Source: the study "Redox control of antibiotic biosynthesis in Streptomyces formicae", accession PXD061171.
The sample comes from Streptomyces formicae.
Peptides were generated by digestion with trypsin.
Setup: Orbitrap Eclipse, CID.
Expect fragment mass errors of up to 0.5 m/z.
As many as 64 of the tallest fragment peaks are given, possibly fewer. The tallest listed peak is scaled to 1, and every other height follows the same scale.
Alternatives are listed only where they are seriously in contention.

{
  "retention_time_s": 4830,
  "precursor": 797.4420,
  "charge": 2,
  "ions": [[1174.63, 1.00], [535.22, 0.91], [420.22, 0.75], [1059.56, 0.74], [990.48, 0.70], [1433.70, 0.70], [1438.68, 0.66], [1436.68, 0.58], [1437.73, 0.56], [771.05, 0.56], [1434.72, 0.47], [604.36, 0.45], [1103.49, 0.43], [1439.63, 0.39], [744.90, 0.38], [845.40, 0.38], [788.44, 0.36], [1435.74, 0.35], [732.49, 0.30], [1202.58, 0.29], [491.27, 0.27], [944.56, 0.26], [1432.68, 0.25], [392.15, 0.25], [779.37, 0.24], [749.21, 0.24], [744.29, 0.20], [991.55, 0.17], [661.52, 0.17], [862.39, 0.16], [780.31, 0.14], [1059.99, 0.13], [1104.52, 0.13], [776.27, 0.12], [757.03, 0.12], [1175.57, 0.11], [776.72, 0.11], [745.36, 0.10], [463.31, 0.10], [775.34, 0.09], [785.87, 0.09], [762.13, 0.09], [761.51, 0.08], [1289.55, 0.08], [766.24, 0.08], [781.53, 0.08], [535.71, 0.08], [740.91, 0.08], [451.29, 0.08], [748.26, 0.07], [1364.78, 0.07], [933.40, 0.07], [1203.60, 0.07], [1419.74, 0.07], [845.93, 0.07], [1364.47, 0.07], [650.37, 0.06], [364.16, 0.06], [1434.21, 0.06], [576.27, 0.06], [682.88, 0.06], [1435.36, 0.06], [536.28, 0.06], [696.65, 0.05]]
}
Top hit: [TMTpro]-SVLGALVDDSTGR 0.99
Formula: C61[13C]7H117N17[15N]2O24
Calculated monoisotopic mass: 1592.8694 Da
Error: +0.0 ppm
Matched intensity: 53%
Bonds covered: 10 of 12
Taxon: Streptomyces formicae
Measured neutral mass: 1592.869 Da
Ion assignments: 420.22 is y4, 535.22 is y5, 650.37 is y6, 749.21 is y7, 862.39 is y8, 933.40 is y9, 990.48 is y10, 1103.49 is y11, 1202.58 is y12, 392.15 is b1, 491.27 is b2, 604.36 is b3, 661.52 is b4, 732.49 is b5, 845.40 is b6, 944.56 is b7, 1059.56 is b8, 1174.63 is b9, 1419.74 is b12, 364.16 is a1, 463.31 is a2, 576.27 is a3, 788.44 is prec-H2O++, 991.55 is y10 M+1, 1104.52 is y11 M+1, 1175.57 is b9 M+1, 1203.60 is y12 M+1